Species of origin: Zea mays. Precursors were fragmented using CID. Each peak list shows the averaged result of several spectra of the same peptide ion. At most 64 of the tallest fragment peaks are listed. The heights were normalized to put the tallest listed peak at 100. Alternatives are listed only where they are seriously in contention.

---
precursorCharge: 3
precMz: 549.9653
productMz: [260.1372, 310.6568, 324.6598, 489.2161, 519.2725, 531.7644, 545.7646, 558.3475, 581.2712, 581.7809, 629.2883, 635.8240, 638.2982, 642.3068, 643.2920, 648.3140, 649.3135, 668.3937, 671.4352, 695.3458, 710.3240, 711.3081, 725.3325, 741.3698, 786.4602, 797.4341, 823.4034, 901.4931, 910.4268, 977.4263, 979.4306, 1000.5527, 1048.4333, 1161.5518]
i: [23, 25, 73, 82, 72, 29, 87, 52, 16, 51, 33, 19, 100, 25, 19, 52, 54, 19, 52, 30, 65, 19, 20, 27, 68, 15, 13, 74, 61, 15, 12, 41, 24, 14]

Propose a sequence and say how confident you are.
ARPGHEVDDLANLIK, 99%

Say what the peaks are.
ion	m/z
b12(2+)	638.2982
b10(2+)	545.7646
b9(2+)	489.2161
y8	901.4931
b6(2+)	324.6598
b5	519.2725
y7	786.4602
b6	648.3140
y6	671.4352
y5	558.3475
y9	1000.5527
b12-H2O(2+)	629.2883
b5(2+)	260.1372
b11(2+)	581.2712
b9	977.4263
b11	1161.5518

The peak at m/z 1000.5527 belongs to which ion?
Ion y9 is the peak at m/z 1000.5527: the last 9 residues (VDDLANLIK), charge 1+.

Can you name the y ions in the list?
y5, y6, y7, y8 and y9.

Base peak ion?
That peak, m/z 638.2982, is b12(2+): the first 12 residues (ARPGHEVDDLAN), charge 2+.

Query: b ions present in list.
b5, b6, b9, b10, b11 and b12.